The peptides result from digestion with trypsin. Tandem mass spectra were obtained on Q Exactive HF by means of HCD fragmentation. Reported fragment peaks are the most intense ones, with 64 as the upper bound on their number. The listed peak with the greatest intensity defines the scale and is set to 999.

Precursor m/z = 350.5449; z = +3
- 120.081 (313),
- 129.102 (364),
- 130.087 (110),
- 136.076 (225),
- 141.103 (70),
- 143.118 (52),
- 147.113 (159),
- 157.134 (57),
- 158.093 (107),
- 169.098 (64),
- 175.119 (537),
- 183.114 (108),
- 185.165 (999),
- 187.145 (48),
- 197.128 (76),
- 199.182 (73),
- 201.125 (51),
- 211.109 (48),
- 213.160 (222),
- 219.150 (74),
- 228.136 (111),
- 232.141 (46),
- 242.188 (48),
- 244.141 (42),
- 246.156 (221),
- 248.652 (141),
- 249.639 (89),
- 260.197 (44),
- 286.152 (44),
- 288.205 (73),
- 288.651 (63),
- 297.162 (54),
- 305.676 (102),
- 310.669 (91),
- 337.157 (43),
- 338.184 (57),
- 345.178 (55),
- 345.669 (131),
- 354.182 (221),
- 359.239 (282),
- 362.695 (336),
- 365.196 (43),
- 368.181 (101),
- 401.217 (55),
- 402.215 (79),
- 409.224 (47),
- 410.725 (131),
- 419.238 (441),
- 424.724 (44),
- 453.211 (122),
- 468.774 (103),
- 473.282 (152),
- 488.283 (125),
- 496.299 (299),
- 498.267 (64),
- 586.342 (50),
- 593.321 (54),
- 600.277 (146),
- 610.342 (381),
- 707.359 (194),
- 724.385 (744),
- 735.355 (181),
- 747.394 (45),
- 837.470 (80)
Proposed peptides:
  IVINNHLAR (near certain, 99%)
Modifications: none | Elemental formula: C46H80N16O12 | Matched intensity: 60% | Backbone bonds with an ion: 8 of 8 | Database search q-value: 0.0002 | Neutral mass: 1048.613 Da | Residues whose order the peaks leave open: none
What each peak is:
- 175.119: y1
- 246.156: y2
- 359.239: y3
- 496.299: y4
- 248.652: y4++
- 610.342: y5
- 305.676: y5++
- 724.385: y6
- 362.695: y6++
- 837.470: y7
- 419.238: y7++
- 468.774: y8++
- 213.160: b2
- 158.093: y1-NH3
- 593.321: y5-NH3
- 297.162: y5-NH3++
- 707.359: y6-NH3
- 354.182: y6-NH3++
- 410.725: y7-NH3++
- 185.165: a2
- 228.136: int. IN
- 365.196: int. NHL